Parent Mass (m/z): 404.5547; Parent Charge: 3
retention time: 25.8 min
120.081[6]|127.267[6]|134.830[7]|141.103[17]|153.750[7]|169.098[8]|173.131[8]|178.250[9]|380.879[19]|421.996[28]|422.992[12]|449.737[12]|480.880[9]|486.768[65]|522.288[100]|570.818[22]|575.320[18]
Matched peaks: y(5)+ (575.320), y(9)++ (486.768), y(10)++ +A (522.288), y(11)++ +P (570.818), y(11)+++ (380.879), b(2)+ +AP (169.098), y(8)-NH3++ (449.737), a(2)+ (141.103)
Peptide matches: {"APAGPSRPTTTR": "fairly confident"}
Mods: none
Formula: C50H86N18O17
Calculated monoisotopic mass: 1210.6418 Da
Explained intensity: 74%
Protein: Microtubule-associated protein homolog maph-1.1 (maph-1.1, P91859)
Protein's organism: Caenorhabditis elegans

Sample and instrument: The material is from Caenorhabditis elegans. The sample: material: whole body; genotype: wild type; treatment: Pseudomonas lurida MYb11; time: 12 h post L4 (young adult); medium: peptone-free medium plates. The protein sample was treated with trypsin for digestion. Data were collected with HCD fragmentation on Orbitrap Fusion Lumos.